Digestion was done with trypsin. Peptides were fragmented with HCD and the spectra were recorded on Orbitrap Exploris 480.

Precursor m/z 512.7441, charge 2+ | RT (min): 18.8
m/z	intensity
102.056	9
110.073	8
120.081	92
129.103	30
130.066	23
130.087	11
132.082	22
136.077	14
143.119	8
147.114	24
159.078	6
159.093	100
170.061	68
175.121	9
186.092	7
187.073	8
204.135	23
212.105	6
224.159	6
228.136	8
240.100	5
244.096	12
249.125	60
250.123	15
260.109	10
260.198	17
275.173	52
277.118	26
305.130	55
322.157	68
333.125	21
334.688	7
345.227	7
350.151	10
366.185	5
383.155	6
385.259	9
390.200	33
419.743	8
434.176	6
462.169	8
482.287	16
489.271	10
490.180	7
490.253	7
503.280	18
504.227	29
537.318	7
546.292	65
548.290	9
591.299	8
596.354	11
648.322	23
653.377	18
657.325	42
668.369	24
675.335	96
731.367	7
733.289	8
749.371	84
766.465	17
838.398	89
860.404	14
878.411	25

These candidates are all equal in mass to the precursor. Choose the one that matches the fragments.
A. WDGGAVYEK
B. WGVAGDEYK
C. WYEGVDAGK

Option C, WYEGVDAGK.

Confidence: 0.99
Peak assignments:
147.114 → y1
204.135 → y2
275.173 → y3
390.200 → y4
489.271 → y5
546.292 → y6
675.335 → y7
838.398 → y8
350.151 → b2
129.103 → y1-18
130.087 → y1-17
657.325 → y7-18
322.157 → a2
504.227 → parent-17(2+)
159.078 → int EG-28
187.073 → int EG
244.096 → int DAG
102.056 → immonium E
136.077 → immonium Y
159.093 → immonium W